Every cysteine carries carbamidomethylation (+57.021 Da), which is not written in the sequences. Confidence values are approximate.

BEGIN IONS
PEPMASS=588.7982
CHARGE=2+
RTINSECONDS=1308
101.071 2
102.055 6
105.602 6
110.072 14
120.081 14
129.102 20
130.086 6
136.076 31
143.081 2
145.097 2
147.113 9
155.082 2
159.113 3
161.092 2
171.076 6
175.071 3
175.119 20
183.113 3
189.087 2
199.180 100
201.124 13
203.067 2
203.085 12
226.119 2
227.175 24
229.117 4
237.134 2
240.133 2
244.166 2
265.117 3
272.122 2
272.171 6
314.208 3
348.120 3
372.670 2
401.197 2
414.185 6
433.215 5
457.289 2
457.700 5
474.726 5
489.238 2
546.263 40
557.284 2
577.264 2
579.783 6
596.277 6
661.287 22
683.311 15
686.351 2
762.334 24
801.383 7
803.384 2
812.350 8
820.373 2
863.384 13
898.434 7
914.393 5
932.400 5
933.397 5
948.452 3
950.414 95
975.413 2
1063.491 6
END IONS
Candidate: IISTTN(deam)GGQER, probability 99%
PTMs: deamidation on N6
Calculated monoisotopic mass: 1175.5782 Da
Bond coverage: 8 of 10
Stretches of unproven order: G8-E10
Ion assignments: a2 (199.180); y9 (950.414); y5 (546.263); b2 (227.175); y7 (762.334); y6 (661.287); y1 (175.119); internal-IS (201.124); y8 (863.384); y10 (1063.491); internal-ST-H2O (171.076); precursor-H2O^2 (579.783); immonium E (102.055); y9-NH3 (933.397); y9-H2O (932.400); b3 (314.208); y5-NH3^2 (265.117); internal-IS-H2O (183.113); internal-ST (189.087); immonium Q (101.071); y7-H2O^2 (372.670); internal-ST-CO (161.092); y4 (489.238)

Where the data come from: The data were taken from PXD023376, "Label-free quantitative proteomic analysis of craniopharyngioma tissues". Organism(s): Homo sapiens. Label-free proteomic comparison of the two craniopharyngioma subtypes, adamantinomatous (ACP) and papillary (PCP), using frozen tumor tissue. Six ACP and six PCP tumors were each analysed by single-run LC-MS/MS to find subtype-associated protein changes. Protease: trypsin. How were the spectra acquired? On Q Exactive Plus, using HCD.